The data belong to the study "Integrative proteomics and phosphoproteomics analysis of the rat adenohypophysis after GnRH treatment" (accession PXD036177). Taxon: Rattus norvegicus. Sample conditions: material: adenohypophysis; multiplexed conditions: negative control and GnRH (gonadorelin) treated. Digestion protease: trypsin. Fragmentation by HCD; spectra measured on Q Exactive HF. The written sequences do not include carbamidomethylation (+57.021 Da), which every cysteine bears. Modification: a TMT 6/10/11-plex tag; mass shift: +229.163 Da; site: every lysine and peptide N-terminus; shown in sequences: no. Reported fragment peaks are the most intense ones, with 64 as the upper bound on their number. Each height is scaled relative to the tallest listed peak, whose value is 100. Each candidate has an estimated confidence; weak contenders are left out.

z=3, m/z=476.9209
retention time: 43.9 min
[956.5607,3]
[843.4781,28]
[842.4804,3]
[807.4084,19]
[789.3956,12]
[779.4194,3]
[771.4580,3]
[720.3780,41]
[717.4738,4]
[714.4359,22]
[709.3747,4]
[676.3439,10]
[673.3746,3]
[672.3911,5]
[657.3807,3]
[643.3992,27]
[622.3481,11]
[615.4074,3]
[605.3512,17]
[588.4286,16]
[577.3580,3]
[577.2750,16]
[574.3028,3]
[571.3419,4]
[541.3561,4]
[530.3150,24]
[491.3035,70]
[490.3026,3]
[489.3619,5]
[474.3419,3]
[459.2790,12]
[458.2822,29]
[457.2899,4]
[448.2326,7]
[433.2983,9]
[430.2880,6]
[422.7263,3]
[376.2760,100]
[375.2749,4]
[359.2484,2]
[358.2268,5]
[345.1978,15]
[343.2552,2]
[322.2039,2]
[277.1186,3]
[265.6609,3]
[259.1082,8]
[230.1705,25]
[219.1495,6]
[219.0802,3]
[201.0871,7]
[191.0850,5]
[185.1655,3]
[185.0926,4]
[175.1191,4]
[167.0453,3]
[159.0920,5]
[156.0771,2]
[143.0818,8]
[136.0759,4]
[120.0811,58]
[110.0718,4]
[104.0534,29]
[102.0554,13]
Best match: DLFDSMDK
Confidence: very strong
Also possible: nothing close
Modified residues: only the fixed ones
Calculated mass: 1427.7372 Da
Mass error: +2.6 ppm
Backbone bonds with an ion: 7 of 7
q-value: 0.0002
Protein match: Ubiquitin carboxyl-terminal hydrolase (Usp14, Q5U2N2)
Neutral mass: 1427.741 Da
Order not shown by the fragments: none
Assigned peaks:
104.0534 → imm. M
120.0811 → imm. F
191.0850 → internal-SM-CO
219.0802 → internal-SM
230.1705 → intact tag
345.1978 → b1
359.2484 → y1-NH3
376.2760 → y1
430.2880 → a2
458.2822 → b2
491.3035 → y2
577.3580 → a3
605.3512 → b3
622.3481 → y3
709.3747 → y4
720.3780 → b4
779.4194 → a5
789.3956 → b5-H2O
807.4084 → b5
Probably mixed in: QTALAELVK [z=3] - b2 459.2790, b3 530.3150, y3 588.4286, b4 643.3992, b5 714.4359, y4 717.4738, b6 843.4781, b7 956.5607